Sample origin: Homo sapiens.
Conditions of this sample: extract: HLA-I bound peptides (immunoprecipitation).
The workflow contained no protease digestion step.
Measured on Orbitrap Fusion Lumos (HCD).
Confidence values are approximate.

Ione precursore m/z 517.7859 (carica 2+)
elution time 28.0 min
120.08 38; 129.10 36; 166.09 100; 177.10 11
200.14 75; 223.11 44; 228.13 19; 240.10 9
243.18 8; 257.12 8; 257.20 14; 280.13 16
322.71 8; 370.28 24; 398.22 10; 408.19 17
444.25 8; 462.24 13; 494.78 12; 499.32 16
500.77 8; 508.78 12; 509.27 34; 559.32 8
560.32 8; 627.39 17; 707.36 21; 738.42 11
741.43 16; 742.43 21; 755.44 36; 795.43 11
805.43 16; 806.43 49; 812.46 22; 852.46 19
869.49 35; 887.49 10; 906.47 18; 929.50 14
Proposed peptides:
#1 KKIEQQGGF | very high
Modified residues: none
Theoretical neutral mass: 1033.5556 Da
Mass error: +1.5 ppm
Backbone bonds with an ion: 8 of 8
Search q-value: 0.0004
Taxon: Homo sapiens
Precursor neutral mass: 1033.557 Da
Residues the ladder does not order: none
Fragment annotation:
166.09 y1+
223.11 y2+
120.08 imm(F)
755.44 b6+
869.49 b8+
509.27 precursor-NH3++
370.28 b3+
812.46 b7+
852.46 b8-NH3+
906.47 y8+
408.19 y4+
627.39 b5+
280.13 y3+
499.32 b4+
257.20 b2+
508.78 precursor-H2O++
738.42 b6-NH3+
795.43 b7-NH3+
398.22 b7-NH3++
257.12 internal-QQ